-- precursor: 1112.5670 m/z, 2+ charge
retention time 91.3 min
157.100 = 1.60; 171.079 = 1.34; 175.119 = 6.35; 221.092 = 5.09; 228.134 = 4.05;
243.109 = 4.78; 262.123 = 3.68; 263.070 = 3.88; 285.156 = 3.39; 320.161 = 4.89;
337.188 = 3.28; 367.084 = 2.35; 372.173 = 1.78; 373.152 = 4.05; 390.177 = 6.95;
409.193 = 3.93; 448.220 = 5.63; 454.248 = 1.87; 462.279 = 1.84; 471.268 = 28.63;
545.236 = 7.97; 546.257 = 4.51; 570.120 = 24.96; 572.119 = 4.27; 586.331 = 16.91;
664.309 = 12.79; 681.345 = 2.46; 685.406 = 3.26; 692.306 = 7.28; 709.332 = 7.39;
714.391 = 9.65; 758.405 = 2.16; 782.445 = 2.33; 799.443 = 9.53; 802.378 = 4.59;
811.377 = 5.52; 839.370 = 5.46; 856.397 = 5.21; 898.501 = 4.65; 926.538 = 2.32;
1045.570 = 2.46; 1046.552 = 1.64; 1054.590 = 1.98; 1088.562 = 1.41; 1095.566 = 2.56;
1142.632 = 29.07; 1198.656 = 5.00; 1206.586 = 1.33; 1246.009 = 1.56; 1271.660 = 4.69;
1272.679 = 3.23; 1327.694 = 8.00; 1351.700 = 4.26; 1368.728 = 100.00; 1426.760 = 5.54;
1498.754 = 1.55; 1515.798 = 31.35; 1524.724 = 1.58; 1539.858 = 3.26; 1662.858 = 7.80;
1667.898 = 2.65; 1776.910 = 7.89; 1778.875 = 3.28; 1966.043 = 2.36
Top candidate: YGVQNFFPEPFVNTLPQAR
Est. probability: 0.99
Molecular formula: C105H150N26O28
Calculated mass: 2223.1113 Da
Share of listed intensity explained: 63%
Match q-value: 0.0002
Measured neutral mass: 2223.119 Da
Labelled peaks:
y1+ +R	175.12
y4+ +PQA	471.27
y6+ +TL	685.41
y7+ +N	799.44
y10+ +PFV	1142.63
y12+ +PE	1368.73
y13+ +F	1515.80
y13++	758.41
y14+ +F	1662.86
y15+ +N	1776.91
b2+ +YG	221.09
b3+ +V	320.16
b4+ +Q	448.22
b6+ +NF	709.33
b7+ +F	856.40
y12-NH3+	1351.70
b5-NH3+	545.24
b6-NH3+	692.31
b7-NH3+	839.37
int. VQ	228.13
int. QN	243.11
int. GVQ	285.16
int. QNF	390.18

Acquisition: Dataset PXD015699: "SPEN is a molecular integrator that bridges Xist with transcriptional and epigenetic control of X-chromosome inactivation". Source species: Mus musculus. The enzyme used for digestion was trypsin. Instrument: Q Exactive HF-X; fragmentation: HCD.